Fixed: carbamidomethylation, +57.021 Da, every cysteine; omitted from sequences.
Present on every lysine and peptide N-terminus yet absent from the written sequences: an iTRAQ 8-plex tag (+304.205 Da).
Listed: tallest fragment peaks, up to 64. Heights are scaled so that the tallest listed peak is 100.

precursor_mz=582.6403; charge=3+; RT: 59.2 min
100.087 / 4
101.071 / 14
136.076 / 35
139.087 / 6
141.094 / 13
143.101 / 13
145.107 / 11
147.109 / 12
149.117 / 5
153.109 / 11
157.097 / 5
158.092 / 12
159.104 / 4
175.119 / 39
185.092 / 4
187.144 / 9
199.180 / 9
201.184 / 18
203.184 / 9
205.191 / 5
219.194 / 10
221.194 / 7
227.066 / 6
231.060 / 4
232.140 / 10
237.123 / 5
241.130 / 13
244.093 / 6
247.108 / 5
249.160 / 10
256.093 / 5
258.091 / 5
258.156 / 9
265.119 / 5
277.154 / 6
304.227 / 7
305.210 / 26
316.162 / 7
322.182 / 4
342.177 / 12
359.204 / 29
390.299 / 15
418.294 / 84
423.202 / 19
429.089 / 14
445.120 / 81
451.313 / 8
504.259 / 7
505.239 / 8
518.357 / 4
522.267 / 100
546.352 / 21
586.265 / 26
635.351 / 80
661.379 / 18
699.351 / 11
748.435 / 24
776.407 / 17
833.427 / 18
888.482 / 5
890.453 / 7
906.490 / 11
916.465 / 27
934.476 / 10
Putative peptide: IQDDGTLLYTM(+15.99)R [near certain, 99%]
Chemical formula: C68[13C]7H124N19[15N]O25S
Share of listed intensity explained: 62%
Backbone bonds with an ion: 10 of 11
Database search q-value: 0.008
Precursor neutral mass: 1744.899 Da
Stretches of unproven order: T10-M11
Ions assigned: imm Q (101.071) | imm Y (136.076) | y1-17 (158.092) | y1 (175.119) | y2-64 (258.156) | whole tag (305.210) | y3-64 (359.204) | a1 (390.299) | b1 (418.294) | y3 (423.202) | a2 (518.357) | y4-64 (522.267) | b2 (546.352) | y4 (586.265) | y5-64 (635.351) | b3 (661.379) | y5 (699.351) | y6-64 (748.435) | b4 (776.407) | b5 (833.427) | a6 (906.490) | b6-18 (916.465) | b6 (934.476)

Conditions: Sample origin: Rattus rattus. Experimental condition: material: INS-1E insulinoma cells; strain: INS-1E. Digest: trypsin. Measured on LTQ Orbitrap Velos (HCD).